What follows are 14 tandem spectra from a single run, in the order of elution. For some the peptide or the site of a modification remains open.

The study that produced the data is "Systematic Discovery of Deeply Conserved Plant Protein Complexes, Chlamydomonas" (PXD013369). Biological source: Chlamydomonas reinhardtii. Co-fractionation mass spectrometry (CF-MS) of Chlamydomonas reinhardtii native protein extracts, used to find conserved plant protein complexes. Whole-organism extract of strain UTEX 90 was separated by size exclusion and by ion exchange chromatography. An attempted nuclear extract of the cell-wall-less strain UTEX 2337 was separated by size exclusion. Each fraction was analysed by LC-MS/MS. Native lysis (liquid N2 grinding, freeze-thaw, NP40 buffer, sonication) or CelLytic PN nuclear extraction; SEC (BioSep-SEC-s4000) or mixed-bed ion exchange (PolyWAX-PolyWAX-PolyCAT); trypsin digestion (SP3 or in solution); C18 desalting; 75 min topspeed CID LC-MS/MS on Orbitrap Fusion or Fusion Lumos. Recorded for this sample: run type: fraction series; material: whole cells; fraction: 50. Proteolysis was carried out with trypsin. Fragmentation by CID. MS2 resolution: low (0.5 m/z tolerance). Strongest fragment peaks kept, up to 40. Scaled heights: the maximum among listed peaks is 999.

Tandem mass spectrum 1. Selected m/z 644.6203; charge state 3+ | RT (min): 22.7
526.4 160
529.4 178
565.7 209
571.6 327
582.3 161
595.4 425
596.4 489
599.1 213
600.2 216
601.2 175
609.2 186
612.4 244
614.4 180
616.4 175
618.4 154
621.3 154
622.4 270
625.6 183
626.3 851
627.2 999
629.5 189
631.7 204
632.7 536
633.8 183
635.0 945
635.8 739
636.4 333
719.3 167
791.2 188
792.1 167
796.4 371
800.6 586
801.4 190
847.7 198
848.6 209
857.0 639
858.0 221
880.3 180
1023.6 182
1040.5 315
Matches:
* SMLHIHTAC[+57.0215]EEC[+57.0215]EVSK at M+1 (confidence 0.85)
Fragment matches:
526.4 160 b9++
529.4 178 ?
565.7 209 ?
571.6 327 y14+++
582.3 161 b5
595.4 425 ?
596.4 489 ?
599.1 213 ?
600.2 216 ?
601.2 175 ?
609.2 186 ?
612.4 244 ?
614.4 180 ?
616.4 175 ?
618.4 154 ?
621.3 154 ?
622.4 270 y5
625.6 183 ?
626.3 851 ?
627.2 999 ?
629.5 189 ?
631.7 204 ?
632.7 536 ?
633.8 183 ?
635.0 945 ?
635.8 739 ?
636.4 333 ?
719.3 167 b6
791.2 188 ?
792.1 167 ?
796.4 371 ?
800.6 586 y13++
801.4 190 ?
847.7 198 ?
848.6 209 ?
857.0 639 y14++
858.0 221 ?
880.3 180 y7
1023.6 182 ?
1040.5 315 y8

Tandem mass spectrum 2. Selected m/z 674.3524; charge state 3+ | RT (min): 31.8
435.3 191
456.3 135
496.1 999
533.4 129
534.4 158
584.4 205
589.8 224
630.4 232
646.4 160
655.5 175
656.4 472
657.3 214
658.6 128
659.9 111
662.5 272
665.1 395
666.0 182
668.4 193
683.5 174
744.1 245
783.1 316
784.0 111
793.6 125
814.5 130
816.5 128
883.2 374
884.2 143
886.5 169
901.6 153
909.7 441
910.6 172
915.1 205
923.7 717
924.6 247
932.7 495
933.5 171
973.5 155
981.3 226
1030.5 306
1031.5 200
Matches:
* RVAEQVMSESGGVRVPYR at M+1 (confidence 0.99)
Fragment matches:
435.3 191 y3
456.3 135 b4
496.1 999 y9++
533.4 129 ?
534.4 158 y4
584.4 205 b5
589.8 224 ?
630.4 232 ?
646.4 160 ?
655.5 175 a6
656.4 472 ?
657.3 214 ?
658.6 128 ?
659.9 111 ?
662.5 272 ?
665.1 395 ?
666.0 182 ?
668.4 193 prec-H2O+++
683.5 174 b6
744.1 245 b14++
783.1 316 y14++
784.0 111 ?
793.6 125 b15++
814.5 130 b7
816.5 128 ?
883.2 374 y16++
884.2 143 ?
886.5 169 y8-NH3
901.6 153 b8
909.7 441 ?
910.6 172 ?
915.1 205 ?
923.7 717 b17++
924.6 247 ?
932.7 495 y17++
933.5 171 ?
973.5 155 ?
981.3 226 ?
1030.5 306 b9
1031.5 200 b9 13C

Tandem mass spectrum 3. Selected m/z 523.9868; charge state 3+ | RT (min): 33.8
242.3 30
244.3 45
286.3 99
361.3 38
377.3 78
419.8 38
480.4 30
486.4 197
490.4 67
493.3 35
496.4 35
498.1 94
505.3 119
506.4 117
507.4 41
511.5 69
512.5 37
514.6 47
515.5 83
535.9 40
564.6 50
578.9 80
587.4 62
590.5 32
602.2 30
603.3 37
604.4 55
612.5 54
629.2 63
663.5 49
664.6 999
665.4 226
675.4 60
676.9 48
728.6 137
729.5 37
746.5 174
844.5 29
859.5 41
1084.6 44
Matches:
* IKAEGLIEKPFVPK at M+1 (confidence 0.99)
Fragment matches:
242.3 30 b2
244.3 45 y2
286.3 99 ?
361.3 38 ?
377.3 78 ?
419.8 38 ?
480.4 30 ?
486.4 197 y13+++
490.4 67 y4
493.3 35 ?
496.4 35 ?
498.1 94 ?
505.3 119 ?
506.4 117 ?
507.4 41 ?
511.5 69 ?
512.5 37 ?
514.6 47 ?
515.5 83 ?
535.9 40 y9++
564.6 50 y10++
578.9 80 ?
587.4 62 y5
590.5 32 ?
602.2 30 ?
603.3 37 ?
604.4 55 ?
612.5 54 b6
629.2 63 y11++
663.5 49 b12++
664.6 999 y12++
665.4 226 ?
675.4 60 ?
676.9 48 ?
728.6 137 y13++
729.5 37 ?
746.5 174 ?
844.5 29 y7
859.5 41 ?
1084.6 44 ?

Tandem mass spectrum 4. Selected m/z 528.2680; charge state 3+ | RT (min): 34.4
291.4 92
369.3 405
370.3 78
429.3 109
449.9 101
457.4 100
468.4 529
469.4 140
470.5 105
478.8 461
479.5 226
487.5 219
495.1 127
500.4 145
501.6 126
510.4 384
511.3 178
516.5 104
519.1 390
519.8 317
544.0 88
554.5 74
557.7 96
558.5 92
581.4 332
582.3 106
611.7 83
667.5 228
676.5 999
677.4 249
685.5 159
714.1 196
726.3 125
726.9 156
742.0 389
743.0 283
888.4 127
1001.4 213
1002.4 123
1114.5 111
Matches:
* VMEDHEFILVGRH at M+1 (confidence 0.99)
Fragment matches:
291.4 92 y5++
369.3 405 y3
370.3 78 y3 13C
429.3 109 ?
449.9 101 ?
457.4 100 ?
468.4 529 y4
469.4 140 y4 13C
470.5 105 ?
478.8 461 ?
479.5 226 ?
487.5 219 ?
495.1 127 y12+++
500.4 145 ?
501.6 126 ?
510.4 384 ?
511.3 178 ?
516.5 104 ?
519.1 390 ?
519.8 317 ?
544.0 88 ?
554.5 74 y9++
557.7 96 b9++
558.5 92 ?
581.4 332 y5
582.3 106 y5 13C
611.7 83 y10++
667.5 228 y11-H2O++
676.5 999 y11++
677.4 249 ?
685.5 159 ?
714.1 196 b12++
726.3 125 ?
726.9 156 ?
742.0 389 y12++
743.0 283 ?
888.4 127 b7
1001.4 213 b8
1002.4 123 b8 13C
1114.5 111 b9

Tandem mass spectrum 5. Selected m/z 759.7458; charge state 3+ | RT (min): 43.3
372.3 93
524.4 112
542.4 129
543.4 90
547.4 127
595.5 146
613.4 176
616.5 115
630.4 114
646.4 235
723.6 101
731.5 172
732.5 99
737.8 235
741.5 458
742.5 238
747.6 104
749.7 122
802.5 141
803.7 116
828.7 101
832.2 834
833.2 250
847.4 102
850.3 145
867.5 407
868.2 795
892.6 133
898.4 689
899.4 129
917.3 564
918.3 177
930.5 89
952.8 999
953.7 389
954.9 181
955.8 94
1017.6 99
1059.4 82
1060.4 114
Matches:
* ASGGVAVAPGGHLLASGAADGTVALR at M+2 (confidence 0.90)
Fragment matches:
372.3 93 b5
524.4 112 b7-H2O
542.4 129 b7
543.4 90 ?
547.4 127 ?
595.5 146 b8-H2O
613.4 176 b8
616.5 115 y6
630.4 114 ?
646.4 235 ?
723.6 101 ?
731.5 172 y7
732.5 99 y7 13C
737.8 235 b18++
741.5 458 ?
742.5 238 ?
747.6 104 ?
749.7 122 ?
802.5 141 y8
803.7 116 ?
828.7 101 ?
832.2 834 y18++
833.2 250 ?
847.4 102 ?
850.3 145 ?
867.5 407 y19++
868.2 795 ?
892.6 133 ?
898.4 689 ?
899.4 129 ?
917.3 564 y20++
918.3 177 ?
930.5 89 y10
952.8 999 y21++
953.7 389 ?
954.9 181 ?
955.8 94 ?
1017.6 99 y11
1059.4 82 y24++
1060.4 114 ?

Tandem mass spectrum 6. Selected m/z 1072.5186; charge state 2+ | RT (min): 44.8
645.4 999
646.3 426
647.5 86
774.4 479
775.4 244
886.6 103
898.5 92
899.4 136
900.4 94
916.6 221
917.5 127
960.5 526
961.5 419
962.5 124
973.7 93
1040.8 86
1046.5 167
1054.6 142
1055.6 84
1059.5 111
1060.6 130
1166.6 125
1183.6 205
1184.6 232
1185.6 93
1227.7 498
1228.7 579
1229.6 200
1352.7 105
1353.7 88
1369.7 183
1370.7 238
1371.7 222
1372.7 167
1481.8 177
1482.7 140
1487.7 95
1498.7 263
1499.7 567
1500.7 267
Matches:
* VVIC[+57.0215]NADGSPAVWEPGTTNR at M+1 (confidence 0.60)
* VVIC[+57.0215]N[+0.9840]ADGSPAVWEPGTTNR (confidence 0.30)
Fragment matches for the leading candidate:
645.4 999 y6
646.3 426 y6 13C
647.5 86 ?
774.4 479 y7
775.4 244 y7 13C
886.6 103 ?
898.5 92 b9-H2O
899.4 136 b9-NH3
900.4 94 b9-NH3 13C
916.6 221 b9 or y17++
917.5 127 ?
960.5 526 y8
961.5 419 ?
962.5 124 ?
973.7 93 ?
1040.8 86 ?
1046.5 167 ?
1054.6 142 ?
1055.6 84 ?
1059.5 111 y9
1060.6 130 ?
1166.6 125 b12-NH3
1183.6 205 b12
1184.6 232 ?
1185.6 93 ?
1227.7 498 y11
1228.7 579 ?
1229.6 200 ?
1352.7 105 b13-NH3
1353.7 88 ?
1369.7 183 b13
1370.7 238 ?
1371.7 222 y13
1372.7 167 y13 13C
1481.8 177 b14-NH3
1482.7 140 b14-NH3 13C
1487.7 95 ?
1498.7 263 b14
1499.7 567 ?
1500.7 267 ?

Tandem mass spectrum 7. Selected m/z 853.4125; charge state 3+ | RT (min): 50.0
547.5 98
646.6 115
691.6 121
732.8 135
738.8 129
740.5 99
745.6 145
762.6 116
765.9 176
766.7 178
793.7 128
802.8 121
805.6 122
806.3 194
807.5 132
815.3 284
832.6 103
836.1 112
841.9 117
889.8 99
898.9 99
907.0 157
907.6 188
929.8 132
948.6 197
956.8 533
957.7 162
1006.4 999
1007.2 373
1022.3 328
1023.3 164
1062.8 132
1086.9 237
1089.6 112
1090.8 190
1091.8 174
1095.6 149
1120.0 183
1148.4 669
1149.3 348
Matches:
* DFGGGIVVISHHN[+0.9840]EFVSALC[+57.0215]NER (confidence 0.85)
Fragment matches:
547.5 98 b6
646.6 115 b7
691.6 121 ?
732.8 135 b14++
738.8 129 y12++
740.5 99 ?
745.6 145 b8
762.6 116 y6
765.9 176 ?
766.7 178 ?
793.7 128 ?
802.8 121 ?
805.6 122 ?
806.3 194 b15++
807.5 132 ?
815.3 284 y22+++
832.6 103 ?
836.1 112 ?
841.9 117 ?
889.8 99 ?
898.9 99 ?
907.0 157 ?
907.6 188 y15++
929.8 132 ?
948.6 197 y8
956.8 533 y16++
957.7 162 ?
1006.4 999 y17++
1007.2 373 ?
1022.3 328 ?
1023.3 164 ?
1062.8 132 ?
1086.9 237 ?
1089.6 112 ?
1090.8 190 ?
1091.8 174 ?
1095.6 149 y9
1120.0 183 ?
1148.4 669 y21++
1149.3 348 ?

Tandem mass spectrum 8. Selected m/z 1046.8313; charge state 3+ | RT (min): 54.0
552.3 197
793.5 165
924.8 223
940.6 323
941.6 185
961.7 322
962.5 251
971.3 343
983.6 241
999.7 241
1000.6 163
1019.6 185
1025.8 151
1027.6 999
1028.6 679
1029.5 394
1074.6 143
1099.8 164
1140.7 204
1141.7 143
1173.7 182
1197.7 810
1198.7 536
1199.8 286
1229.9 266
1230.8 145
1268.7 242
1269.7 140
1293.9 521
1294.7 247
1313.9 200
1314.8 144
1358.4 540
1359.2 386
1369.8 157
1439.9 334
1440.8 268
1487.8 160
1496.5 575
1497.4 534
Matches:
* KVVGC[+57.0215]SC[+57.0215]AVITDYGEETAGLSM[+15.9949]LQEYLK at M+1 (confidence 0.99)
Fragment matches:
552.3 197 y4
793.5 165 y6
924.8 223 y16++
940.6 323 y7
941.6 185 y7 13C
961.7 322 ?
962.5 251 ?
971.3 343 b18++
983.6 241 ?
999.7 241 b19++
1000.6 163 ?
1019.6 185 ?
1025.8 151 ?
1027.6 999 y8
1028.6 679 y8 13C
1029.5 394 ?
1074.6 143 b10
1099.8 164 b21++
1140.7 204 y9
1141.7 143 y9 13C
1173.7 182 ?
1197.7 810 y10
1198.7 536 y10 13C
1199.8 286 ?
1229.9 266 b23++
1230.8 145 ?
1268.7 242 y11
1269.7 140 y11 13C
1293.9 521 b24++
1294.7 247 ?
1313.9 200 ?
1314.8 144 ?
1358.4 540 b25++
1359.2 386 ?
1369.8 157 y12
1439.9 334 b26++
1440.8 268 ?
1487.8 160 ?
1496.5 575 b27++
1497.4 534 ?

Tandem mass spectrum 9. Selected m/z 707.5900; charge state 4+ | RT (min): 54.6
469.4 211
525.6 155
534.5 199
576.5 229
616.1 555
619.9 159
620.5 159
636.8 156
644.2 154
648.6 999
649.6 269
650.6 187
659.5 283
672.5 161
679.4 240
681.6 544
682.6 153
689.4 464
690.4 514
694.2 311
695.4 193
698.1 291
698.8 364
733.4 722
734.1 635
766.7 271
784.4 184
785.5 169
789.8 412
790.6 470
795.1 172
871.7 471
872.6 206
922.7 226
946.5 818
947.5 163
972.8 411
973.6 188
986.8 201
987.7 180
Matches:
* HTEVMDAVTTYLGLGSYASWDEPKR at M+1 (confidence 0.90)
Fragment matches:
469.4 211 ?
525.6 155 ?
534.5 199 ?
576.5 229 y9++
616.1 555 ?
619.9 159 y10++
620.5 159 ?
636.8 156 ?
644.2 154 y5
648.6 999 y17+++ or y11++
649.6 269 ?
650.6 187 ?
659.5 283 ?
672.5 161 b12-H2O++
679.4 240 ?
681.6 544 b12++
682.6 153 ?
689.4 464 ?
690.4 514 ?
694.2 311 ?
695.4 193 ?
698.1 291 ?
698.8 364 ?
733.4 722 y13++
734.1 635 ?
766.7 271 b14++
784.4 184 b7
785.5 169 ?
789.8 412 y14++
790.6 470 ?
795.1 172 b15++
871.7 471 y15++
872.6 206 ?
922.7 226 ?
946.5 818 ?
947.5 163 ?
972.8 411 y17++
973.6 188 ?
986.8 201 ?
987.7 180 ?

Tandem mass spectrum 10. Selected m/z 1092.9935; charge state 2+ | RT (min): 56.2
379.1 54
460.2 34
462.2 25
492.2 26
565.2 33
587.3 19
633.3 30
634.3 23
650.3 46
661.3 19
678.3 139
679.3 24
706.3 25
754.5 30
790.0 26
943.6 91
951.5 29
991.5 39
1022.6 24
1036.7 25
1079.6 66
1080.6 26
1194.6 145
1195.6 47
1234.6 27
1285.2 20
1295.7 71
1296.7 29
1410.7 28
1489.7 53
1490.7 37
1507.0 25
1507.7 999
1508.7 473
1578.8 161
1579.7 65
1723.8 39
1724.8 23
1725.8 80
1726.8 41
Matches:
* IWC[+57.0215]FAPDTN[+0.9840]GANMMIDVTK (confidence 0.98)
Fragment matches:
379.1 54 ?
460.2 34 b3
462.2 25 y4
492.2 26 ?
565.2 33 ?
587.3 19 ?
633.3 30 ?
634.3 23 ?
650.3 46 a5
661.3 19 b5-NH3
678.3 139 b5
679.3 24 b5 13C
706.3 25 y6
754.5 30 y14++
790.0 26 y15++
943.6 91 y17++
951.5 29 y8
991.5 39 b8
1022.6 24 y9
1036.7 25 y18++
1079.6 66 y10
1080.6 26 y10 13C
1194.6 145 y11
1195.6 47 y11 13C
1234.6 27 b11
1285.2 20 ?
1295.7 71 y12
1296.7 29 y12 13C
1410.7 28 y13
1489.7 53 y14-H2O
1490.7 37 ?
1507.0 25 ?
1507.7 999 y14
1508.7 473 y14 13C
1578.8 161 y15
1579.7 65 y15 13C
1723.8 39 b15
1724.8 23 b15 13C
1725.8 80 y16
1726.8 41 y16 13C

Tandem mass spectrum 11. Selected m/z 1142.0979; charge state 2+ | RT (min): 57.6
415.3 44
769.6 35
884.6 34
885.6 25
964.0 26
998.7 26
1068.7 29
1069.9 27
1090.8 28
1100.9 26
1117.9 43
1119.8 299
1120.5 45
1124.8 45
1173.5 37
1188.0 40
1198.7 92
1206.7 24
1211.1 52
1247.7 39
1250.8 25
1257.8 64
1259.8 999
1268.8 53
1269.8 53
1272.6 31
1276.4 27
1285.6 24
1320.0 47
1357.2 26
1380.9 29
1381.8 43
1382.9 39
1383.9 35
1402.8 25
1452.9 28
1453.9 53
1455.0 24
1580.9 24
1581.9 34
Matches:
* INENC[+57.0215]AGAAIEAAIDLLKPGGGK at M+1 (confidence 0.90)
Fragment matches:
415.3 44 y5
769.6 35 y8
884.6 34 y9
885.6 25 y9 13C
964.0 26 ?
998.7 26 ?
1068.7 29 y11
1069.9 27 ?
1090.8 28 ?
1100.9 26 ?
1117.9 43 ?
1119.8 299 ?
1120.5 45 ?
1124.8 45 ?
1173.5 37 ?
1188.0 40 ?
1198.7 92 ?
1206.7 24 ?
1211.1 52 ?
1247.7 39 ?
1250.8 25 y13-H2O
1257.8 64 ?
1259.8 999 ?
1268.8 53 y13
1269.8 53 y13 13C
1272.6 31 ?
1276.4 27 ?
1285.6 24 b13
1320.0 47 ?
1357.2 26 ?
1380.9 29 ?
1381.8 43 y14
1382.9 39 y14 13C
1383.9 35 ?
1402.8 25 ?
1452.9 28 y15
1453.9 53 ?
1455.0 24 ?
1580.9 24 y17
1581.9 34 ?

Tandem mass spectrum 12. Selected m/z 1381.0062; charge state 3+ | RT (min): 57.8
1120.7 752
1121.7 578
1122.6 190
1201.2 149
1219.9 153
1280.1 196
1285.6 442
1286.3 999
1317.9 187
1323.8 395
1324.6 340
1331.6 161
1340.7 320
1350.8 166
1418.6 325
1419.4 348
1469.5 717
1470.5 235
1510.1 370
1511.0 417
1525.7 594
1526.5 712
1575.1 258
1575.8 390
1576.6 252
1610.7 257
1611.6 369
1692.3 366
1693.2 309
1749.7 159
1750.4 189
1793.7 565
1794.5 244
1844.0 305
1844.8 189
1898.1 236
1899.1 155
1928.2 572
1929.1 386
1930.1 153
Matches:
* AVNPATSDYAVITGVEIHN[+0.9840]WAAHLEEGGDPSMEFIAPTK at M+2 (confidence 0.90)
Fragment matches:
1120.7 752 y10
1121.7 578 y10 13C
1122.6 190 ?
1201.2 149 b23-H2O++
1219.9 153 y22++
1280.1 196 ?
1285.6 442 y36+++ or b13-H2O
1286.3 999 ?
1317.9 187 ?
1323.8 395 y37+++
1324.6 340 ?
1331.6 161 ?
1340.7 320 y24++
1350.8 166 ?
1418.6 325 y26++
1419.4 348 ?
1469.5 717 y27++
1470.5 235 ?
1510.1 370 b29++
1511.0 417 ?
1525.7 594 y28++
1526.5 712 ?
1575.1 258 y29++
1575.8 390 ?
1576.6 252 ?
1610.7 257 y30++
1611.6 369 ?
1692.3 366 y31++
1693.2 309 ?
1749.7 159 y32++
1750.4 189 ?
1793.7 565 y33++
1794.5 244 ?
1844.0 305 y34++
1844.8 189 ?
1898.1 236 b36++
1899.1 155 ?
1928.2 572 y36++
1929.1 386 ?
1930.1 153 ?

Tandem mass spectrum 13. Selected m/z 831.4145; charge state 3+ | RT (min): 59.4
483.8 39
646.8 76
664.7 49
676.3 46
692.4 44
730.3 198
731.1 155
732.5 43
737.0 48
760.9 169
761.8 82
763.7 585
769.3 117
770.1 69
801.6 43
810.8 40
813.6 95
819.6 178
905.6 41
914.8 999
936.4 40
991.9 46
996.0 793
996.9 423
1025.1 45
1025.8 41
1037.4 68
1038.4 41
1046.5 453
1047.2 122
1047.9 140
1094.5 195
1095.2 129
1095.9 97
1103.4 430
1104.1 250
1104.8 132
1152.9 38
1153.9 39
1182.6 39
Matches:
* ADVNTYC[+57.0215]FGLAASMGAFLLGAGKR at M+2 (confidence 0.50)
Fragment matches:
483.8 39 ?
646.8 76 ?
664.7 49 ?
676.3 46 ?
692.4 44 ?
730.3 198 ?
731.1 155 ?
732.5 43 ?
737.0 48 ?
760.9 169 ?
761.8 82 ?
763.7 585 ?
769.3 117 ?
770.1 69 ?
801.6 43 ?
810.8 40 ?
813.6 95 ?
819.6 178 ?
905.6 41 ?
914.8 999 ?
936.4 40 b18-H2O++
991.9 46 ?
996.0 793 y19++
996.9 423 ?
1025.1 45 ?
1025.8 41 ?
1037.4 68 ?
1038.4 41 ?
1046.5 453 y20++
1047.2 122 ?
1047.9 140 ?
1094.5 195 ?
1095.2 129 ?
1095.9 97 ?
1103.4 430 y21++
1104.1 250 ?
1104.8 132 ?
1152.9 38 y22++
1153.9 39 ?
1182.6 39 ?

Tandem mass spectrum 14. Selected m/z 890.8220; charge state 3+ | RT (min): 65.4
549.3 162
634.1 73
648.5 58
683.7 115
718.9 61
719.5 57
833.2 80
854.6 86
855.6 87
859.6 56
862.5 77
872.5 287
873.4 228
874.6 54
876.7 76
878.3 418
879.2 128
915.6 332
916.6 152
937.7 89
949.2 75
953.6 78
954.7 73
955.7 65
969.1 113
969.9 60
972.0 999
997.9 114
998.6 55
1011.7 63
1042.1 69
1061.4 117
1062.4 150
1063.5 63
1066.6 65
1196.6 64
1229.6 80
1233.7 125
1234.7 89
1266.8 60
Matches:
* VLGSSDPLALLAEVAGNFPGLVSSLSR at M+1 (confidence 0.90)
Fragment matches:
549.3 162 y5
634.1 73 b13++
648.5 58 y6
683.7 115 b14++
718.9 61 b15++
719.5 57 ?
833.2 80 ?
854.6 86 ?
855.6 87 ?
859.6 56 ?
862.5 77 ?
872.5 287 ?
873.4 228 ?
874.6 54 ?
876.7 76 ?
878.3 418 b18++
879.2 128 ?
915.6 332 y9
916.6 152 y9 13C
937.7 89 ?
949.2 75 ?
953.6 78 b10
954.7 73 ?
955.7 65 ?
969.1 113 ?
969.9 60 ?
972.0 999 ?
997.9 114 ?
998.6 55 y20-H2O++
1011.7 63 b21++
1042.1 69 ?
1061.4 117 b22++
1062.4 150 ?
1063.5 63 ?
1066.6 65 b11
1196.6 64 ?
1229.6 80 ?
1233.7 125 y12
1234.7 89 y12 13C
1266.8 60 b13